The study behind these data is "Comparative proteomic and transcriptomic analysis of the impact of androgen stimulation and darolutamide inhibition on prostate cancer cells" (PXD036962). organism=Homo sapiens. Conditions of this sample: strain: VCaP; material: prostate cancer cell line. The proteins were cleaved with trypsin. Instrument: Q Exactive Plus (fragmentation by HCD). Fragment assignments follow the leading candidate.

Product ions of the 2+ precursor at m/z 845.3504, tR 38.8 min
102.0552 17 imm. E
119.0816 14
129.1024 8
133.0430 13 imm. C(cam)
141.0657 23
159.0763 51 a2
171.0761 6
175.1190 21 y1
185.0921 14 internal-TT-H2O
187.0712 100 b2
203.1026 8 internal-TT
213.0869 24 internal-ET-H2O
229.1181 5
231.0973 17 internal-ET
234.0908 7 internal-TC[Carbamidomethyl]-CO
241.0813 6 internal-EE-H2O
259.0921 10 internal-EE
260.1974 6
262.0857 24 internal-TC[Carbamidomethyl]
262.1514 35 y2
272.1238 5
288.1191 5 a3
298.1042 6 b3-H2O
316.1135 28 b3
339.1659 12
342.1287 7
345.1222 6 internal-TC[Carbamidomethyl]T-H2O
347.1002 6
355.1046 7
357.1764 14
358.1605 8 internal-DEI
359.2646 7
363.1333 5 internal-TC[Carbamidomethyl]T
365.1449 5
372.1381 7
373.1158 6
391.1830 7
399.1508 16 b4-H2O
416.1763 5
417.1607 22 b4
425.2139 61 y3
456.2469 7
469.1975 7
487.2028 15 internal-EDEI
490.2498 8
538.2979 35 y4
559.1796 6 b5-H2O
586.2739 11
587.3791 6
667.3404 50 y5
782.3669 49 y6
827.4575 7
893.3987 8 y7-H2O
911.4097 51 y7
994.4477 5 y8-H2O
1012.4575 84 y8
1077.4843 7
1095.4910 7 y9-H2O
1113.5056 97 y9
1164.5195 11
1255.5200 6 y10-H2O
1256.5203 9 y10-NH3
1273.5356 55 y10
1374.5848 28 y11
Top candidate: GEETC[Carbamidomethyl]TTEDEIYSR
Match confidence: 99%
Theoretical neutral mass: 1688.6836 Da
Explained intensity: 83%
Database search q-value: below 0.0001
Protein: Zinc finger protein 615 (ZNF615, Q8N8J6)
Neutral mass: 1688.686 Da